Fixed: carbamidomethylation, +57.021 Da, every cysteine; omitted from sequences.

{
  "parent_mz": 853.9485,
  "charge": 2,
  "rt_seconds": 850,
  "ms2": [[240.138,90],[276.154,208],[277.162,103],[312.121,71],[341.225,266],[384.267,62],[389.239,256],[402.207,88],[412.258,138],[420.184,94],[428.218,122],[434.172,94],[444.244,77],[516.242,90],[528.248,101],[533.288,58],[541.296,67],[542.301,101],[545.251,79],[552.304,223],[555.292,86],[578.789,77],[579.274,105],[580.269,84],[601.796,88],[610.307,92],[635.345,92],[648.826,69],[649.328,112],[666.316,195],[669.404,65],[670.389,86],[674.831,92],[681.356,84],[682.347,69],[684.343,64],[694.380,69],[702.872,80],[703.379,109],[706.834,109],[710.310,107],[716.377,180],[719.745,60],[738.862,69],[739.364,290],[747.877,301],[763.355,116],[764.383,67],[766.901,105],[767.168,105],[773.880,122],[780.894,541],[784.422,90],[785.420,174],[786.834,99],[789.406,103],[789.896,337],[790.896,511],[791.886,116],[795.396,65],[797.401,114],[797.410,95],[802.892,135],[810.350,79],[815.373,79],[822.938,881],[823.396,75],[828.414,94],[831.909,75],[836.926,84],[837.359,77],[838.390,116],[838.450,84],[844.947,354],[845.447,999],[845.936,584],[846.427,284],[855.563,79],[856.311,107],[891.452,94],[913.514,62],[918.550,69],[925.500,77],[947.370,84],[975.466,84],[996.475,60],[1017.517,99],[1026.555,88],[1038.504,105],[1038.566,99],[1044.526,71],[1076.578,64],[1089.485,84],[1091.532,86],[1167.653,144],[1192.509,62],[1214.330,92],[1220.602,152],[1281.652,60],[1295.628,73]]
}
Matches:
* LVQAEKDKNEYLEK | almost certain, 99%
PTMs: none; Calculated mass: 1705.8887 Da; Precursor error: -3.6 ppm; Intensity explained: 31%; Backbone bonds with an ion: 12 of 13; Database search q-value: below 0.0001; Precursor neutral mass: 1705.882 Da
What each peak is:
* 276.154 = y2
* 389.239 = y3
* 552.304 = y4
* 681.356 = y5
* 795.396 = y6
* 1038.504 = y8
* 1295.628 = y10
* 747.877 = y12²⁺
* 797.410 = y13²⁺
* 412.258 = b4
* 541.296 = b5
* 669.404 = b6
* 784.422 = b7
* 1026.555 = b9
* 716.377 = b12²⁺
* 780.894 = b13²⁺
* 674.831 = y11-H2O²⁺
* 738.862 = y12-H2O²⁺
* 739.364 = y12-NH3²⁺
* 844.947 = p-H2O²⁺
* 845.447 = p-NH3²⁺

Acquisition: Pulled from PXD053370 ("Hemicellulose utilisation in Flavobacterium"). Sample species: Flavobacterium sp. F52. Sample conditions: strain: DSM2064 (UW101); material: whole cells; medium: minimal A medium with glucose. Proteolysis was carried out with trypsin. The data come from Orbitrap Fusion.